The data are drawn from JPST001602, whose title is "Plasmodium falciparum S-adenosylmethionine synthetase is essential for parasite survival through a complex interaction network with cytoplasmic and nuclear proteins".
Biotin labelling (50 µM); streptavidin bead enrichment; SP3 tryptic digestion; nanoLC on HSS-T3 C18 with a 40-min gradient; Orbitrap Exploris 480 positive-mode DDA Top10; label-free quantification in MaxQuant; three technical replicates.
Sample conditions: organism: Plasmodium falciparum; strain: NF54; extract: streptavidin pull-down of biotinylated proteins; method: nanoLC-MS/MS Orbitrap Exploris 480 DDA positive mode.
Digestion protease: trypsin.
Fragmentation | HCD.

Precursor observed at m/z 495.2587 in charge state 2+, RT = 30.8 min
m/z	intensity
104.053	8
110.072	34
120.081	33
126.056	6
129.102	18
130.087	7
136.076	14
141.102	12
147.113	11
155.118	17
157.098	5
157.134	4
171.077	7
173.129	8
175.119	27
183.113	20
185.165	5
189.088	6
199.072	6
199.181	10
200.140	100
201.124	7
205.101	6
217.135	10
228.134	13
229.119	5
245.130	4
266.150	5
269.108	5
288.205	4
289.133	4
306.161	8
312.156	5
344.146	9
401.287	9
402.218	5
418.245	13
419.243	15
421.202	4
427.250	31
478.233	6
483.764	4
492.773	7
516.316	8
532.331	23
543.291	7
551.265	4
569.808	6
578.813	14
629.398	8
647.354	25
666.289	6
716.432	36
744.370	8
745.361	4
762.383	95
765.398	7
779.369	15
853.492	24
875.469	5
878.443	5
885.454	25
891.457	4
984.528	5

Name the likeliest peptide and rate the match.
NIDDILMR
How sure: very high

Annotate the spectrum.
mz,ion
175.119,y1 +R
306.161,y2 +M
419.243,y3 +L
532.331,y4 +I
647.354,y5 +D
762.383,y6 +D
875.469,y7 +I
228.134,b2 +NI
289.133,y2-NH3
402.218,y3-NH3
744.370,y6-H2O
745.361,y6-NH3
200.140,a2
344.146,internal IDD
104.053,M immonium
Apparently also in the isolation window: ESLATMHSLDIIR, 3+, precursor 495.93. Ions: y2 288.205, y3 401.287, y4 516.316, y5 629.398, y6 716.432, y7 853.492, y8 984.528